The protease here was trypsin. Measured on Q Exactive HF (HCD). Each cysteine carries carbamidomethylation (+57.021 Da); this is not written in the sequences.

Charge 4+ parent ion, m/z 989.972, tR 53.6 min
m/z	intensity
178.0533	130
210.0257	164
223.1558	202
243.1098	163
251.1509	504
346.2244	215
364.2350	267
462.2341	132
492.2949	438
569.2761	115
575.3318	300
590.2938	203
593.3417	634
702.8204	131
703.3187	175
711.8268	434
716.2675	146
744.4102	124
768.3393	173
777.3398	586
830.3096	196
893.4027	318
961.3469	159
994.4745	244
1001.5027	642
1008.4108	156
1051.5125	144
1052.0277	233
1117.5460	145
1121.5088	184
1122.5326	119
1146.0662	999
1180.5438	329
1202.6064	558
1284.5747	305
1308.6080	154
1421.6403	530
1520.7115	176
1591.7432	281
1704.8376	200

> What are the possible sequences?
#1 HLIQTPSGCGEQNMIGMTPTVIAVHYLDSTDQWEK, firm, 99%

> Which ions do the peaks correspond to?
y3 +WEK: 462.2341
y4 +Q: 590.2938
y7 +STD: 893.4027
y9 +LD: 1121.5088
y10 +Y: 1284.5747
y11 +H: 1421.6403
y12 +V: 1520.7115
y13 +A: 1591.7432
y14 +I: 1704.8376
y17^2+ +PTV: 1001.5027
y18^2+ +T: 1052.0277
y19^2+ +M: 1117.5460
y20^2+ +G: 1146.0662
y21^2+ +I: 1202.6064
b2 +HL: 251.1509
b3 +I: 364.2350
b4 +Q: 492.2949
b5 +T: 593.3417
b9: 994.4745
b10 +G: 1051.5125
b11 +E: 1180.5438
b12 +Q: 1308.6080
b13^2+ +N: 711.8268
b14^2+ +M: 777.3398
b3-H2O: 346.2244
b5-H2O: 575.3318
b13-H2O^2+: 702.8204
b13-NH3^2+: 703.3187
b14-H2O^2+: 768.3393
a2: 223.1558
QN internal: 243.1098

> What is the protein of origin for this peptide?
Complement C3 (C3, Q2UVX4, Bos taurus), residues 1001 to 1035.

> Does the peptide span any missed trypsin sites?
No missed cleavages.

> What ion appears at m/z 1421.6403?
The ion observed at m/z 1421.6403 is y11. It represents the last 11 residues (HYLDSTDQWEK), charge 1+.